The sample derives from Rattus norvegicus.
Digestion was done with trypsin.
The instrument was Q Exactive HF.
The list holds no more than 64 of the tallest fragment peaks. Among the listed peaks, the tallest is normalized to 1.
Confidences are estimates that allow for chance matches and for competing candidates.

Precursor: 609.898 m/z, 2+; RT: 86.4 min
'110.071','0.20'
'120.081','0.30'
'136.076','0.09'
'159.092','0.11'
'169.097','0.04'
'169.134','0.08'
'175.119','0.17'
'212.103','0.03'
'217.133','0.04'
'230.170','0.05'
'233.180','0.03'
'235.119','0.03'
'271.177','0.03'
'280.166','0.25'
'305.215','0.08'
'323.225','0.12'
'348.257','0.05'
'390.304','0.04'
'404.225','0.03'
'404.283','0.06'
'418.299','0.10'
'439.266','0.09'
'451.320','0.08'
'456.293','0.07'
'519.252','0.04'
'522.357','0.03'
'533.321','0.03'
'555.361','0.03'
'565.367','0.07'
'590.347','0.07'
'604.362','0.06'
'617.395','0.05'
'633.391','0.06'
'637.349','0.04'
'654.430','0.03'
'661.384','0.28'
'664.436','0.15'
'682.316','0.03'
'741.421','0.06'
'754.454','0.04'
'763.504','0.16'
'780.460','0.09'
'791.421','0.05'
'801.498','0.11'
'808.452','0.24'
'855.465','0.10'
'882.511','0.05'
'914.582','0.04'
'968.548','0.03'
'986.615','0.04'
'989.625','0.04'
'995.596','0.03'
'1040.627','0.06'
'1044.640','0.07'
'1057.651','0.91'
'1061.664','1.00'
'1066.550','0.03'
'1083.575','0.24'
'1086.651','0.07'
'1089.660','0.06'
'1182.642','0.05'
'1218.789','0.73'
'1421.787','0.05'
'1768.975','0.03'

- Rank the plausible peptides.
  [TMTpro]-LFVVPALR
Estimated confidence: 0.99

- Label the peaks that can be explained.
  1218.789 precursor
120.081 immonium F
175.119 y1
763.504 b4
664.436 b3
801.498 y7
418.299 b1
439.266 y4-NH3
305.215 intact tag
565.367 b2
456.293 y4
390.304 a1
654.430 y6
271.177 y2-NH3
555.361 y5

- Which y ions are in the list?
  y1, y4, y5, y6 and y7.

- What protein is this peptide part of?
  Gephyrin (Gphn, Q03555), residues 669 to 676.